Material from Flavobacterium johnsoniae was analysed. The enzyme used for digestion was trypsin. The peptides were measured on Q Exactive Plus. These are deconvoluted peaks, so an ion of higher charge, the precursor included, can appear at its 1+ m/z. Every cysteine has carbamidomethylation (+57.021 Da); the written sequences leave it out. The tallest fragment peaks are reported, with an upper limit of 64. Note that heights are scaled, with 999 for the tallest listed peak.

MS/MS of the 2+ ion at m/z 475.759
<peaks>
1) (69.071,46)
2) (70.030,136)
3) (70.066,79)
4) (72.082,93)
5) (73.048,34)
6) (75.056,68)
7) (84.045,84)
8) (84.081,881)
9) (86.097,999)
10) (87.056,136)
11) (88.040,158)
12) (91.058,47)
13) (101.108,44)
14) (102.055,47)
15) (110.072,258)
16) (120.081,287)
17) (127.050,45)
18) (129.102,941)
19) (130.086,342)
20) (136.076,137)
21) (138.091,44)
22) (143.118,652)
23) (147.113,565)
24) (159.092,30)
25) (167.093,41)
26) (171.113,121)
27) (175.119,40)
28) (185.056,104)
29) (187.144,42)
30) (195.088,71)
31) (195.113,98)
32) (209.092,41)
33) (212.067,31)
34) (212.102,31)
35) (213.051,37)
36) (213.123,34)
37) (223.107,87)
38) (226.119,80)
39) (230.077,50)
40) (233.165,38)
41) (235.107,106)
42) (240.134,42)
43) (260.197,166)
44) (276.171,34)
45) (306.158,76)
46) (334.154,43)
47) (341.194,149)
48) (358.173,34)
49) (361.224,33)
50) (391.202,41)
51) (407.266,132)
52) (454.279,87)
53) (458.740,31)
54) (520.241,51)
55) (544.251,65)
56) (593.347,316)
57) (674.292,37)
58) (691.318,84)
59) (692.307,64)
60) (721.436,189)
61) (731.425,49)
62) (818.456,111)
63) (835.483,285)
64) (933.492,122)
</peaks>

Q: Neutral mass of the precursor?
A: Taking the proton mass 1.00728 off the m/z and then multiplying by 2 gives 949.503 Da.

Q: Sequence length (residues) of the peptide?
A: It contains 7 residues.

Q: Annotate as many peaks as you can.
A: 147.113 [y1]; 260.197 [y2]; 407.266 [y3]; 593.347 [y4]; 721.436 [y5]; 361.224 [y5^2]; 835.483 [y6]; 230.077 [b2]; 358.173 [b3]; 544.251 [b4]; 691.318 [b5]; 129.102 [y1-H2O]; 130.086 [y1-NH3]; 818.456 [y6-NH3]; 212.067 [b2-H2O]; 213.051 [b2-NH3]; 674.292 [b5-NH3]; 88.040 [a1]; 306.158 [int. WF-CO]; 334.154 [int. WF]; 84.081 [K-NH3 immonium]; 86.097 [L/I immonium]; 87.056 [N immonium]; 101.108 [K immonium]; 120.081 [F immonium]; 159.092 [W immonium]

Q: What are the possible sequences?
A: DNKWFLK
Confidence: very strong, 99%

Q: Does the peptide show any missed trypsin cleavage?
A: The enzyme failed to cut after K3, giving a count of 1.